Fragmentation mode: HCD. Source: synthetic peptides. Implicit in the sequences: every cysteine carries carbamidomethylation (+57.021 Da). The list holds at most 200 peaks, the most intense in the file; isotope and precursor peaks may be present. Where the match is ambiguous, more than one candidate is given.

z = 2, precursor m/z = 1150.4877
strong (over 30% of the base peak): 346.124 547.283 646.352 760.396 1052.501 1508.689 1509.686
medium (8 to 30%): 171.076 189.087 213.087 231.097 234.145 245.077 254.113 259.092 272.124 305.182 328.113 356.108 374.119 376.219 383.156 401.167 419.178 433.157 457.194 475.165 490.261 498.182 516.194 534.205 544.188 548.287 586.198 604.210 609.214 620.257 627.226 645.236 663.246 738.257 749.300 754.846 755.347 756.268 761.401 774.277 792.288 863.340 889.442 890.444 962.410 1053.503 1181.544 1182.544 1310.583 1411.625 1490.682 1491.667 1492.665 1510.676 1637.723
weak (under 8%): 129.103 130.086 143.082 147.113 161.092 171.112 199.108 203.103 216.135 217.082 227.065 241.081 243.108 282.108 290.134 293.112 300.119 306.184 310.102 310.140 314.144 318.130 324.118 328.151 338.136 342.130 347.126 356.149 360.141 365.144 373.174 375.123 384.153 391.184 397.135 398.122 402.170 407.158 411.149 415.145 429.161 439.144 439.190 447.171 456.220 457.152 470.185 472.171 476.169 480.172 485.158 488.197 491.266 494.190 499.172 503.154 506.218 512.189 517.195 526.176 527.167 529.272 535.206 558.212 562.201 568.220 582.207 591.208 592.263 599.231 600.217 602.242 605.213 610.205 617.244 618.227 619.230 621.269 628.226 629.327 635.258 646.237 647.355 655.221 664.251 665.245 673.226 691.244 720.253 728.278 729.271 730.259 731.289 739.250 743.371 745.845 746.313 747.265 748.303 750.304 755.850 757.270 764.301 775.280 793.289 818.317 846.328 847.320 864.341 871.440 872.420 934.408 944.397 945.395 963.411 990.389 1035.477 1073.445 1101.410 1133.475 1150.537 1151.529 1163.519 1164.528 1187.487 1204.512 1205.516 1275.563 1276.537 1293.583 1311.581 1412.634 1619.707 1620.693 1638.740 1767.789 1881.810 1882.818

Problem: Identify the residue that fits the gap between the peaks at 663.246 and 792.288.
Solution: A residue mass of 129.043, that of glutamate (E), matches the observed gap of 129.042.

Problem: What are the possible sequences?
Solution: TSTEDEEPTEEYENVGNAASK, 0.99

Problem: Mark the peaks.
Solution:
147.11,y1
234.15,y2
305.18,y3
376.22,y4
490.26,y5
547.28,y6
646.35,y7
760.40,y8
889.44,y9
1052.50,y10
1181.54,y11
1310.58,y12
1411.63,y13
1508.69,y14
754.85,y14^2
1637.72,y15
1881.81,y17
189.09,b2
290.13,b3
419.18,b4
534.21,b5
663.25,b6
792.29,b7
990.39,b9
129.10,y1-18
130.09,y1-17
216.14,y2-18
529.27,y6-18
629.33,y7-17
743.37,y8-17
1035.48,y10-17
1490.68,y14-18
1491.67,y14-17
745.85,y14-18^2
1619.71,y15-18
171.08,b2-18
272.12,b3-18
401.17,b4-18
516.19,b5-18
645.24,b6-18
774.28,b7-18
161.09,a2
391.18,a4
143.08,int(AA)
171.11,int(PT-28)
199.11,int(PT)
203.10,int(TE-28)
213.09,int(TE-18)
217.08,int(ED-28)
227.07,int(ED-18)
231.10,int(TE)
241.08,int(EE-18)
243.11,int(GNA)
245.08,int(ED)
259.09,int(EE)
293.11,int(EY)
300.12,int(STE-18)
310.14,int(EPT-18)
314.14,int(GNAA)
318.13,int(STE)
328.11,int(TED-18)
328.15,int(EPT)
342.13,int(TEE-18)
346.12,int(TED)
356.11,int(EDE-18)
360.14,int(TEE)
374.12,int(EDE)
407.16,int(YEN)
433.16,int(STED)
457.19,int(EEPT)
475.17,int(TEDE)
620.26,int(PTEEY)
749.30,int(PTEEYE)
306.18,y3 13C
347.13,int(TED) 13C
375.12,int(EDE) 13C
402.17,b4-18 13C
476.17,int(TEDE) 13C
491.27,y5 13C
517.20,b5-18 13C
535.21,b5 13C
548.29,y6 13C
646.24,b6-18 13C
647.36,y7 13C
664.25,b6 13C
750.30,int(PTEEYE) 13C
755.35,y14^2 13C
755.85,y14^2 13C2
761.40,y8 13C
775.28,b7-18 13C
793.29,b7 13C
890.44,y9 13C
1053.50,y10 13C
1182.54,y11 13C
1311.58,y12 13C
1412.63,y13 13C
1492.67,y14-17 13C
1509.69,y14 13C
1638.74,y15 13C
1882.82,y17 13C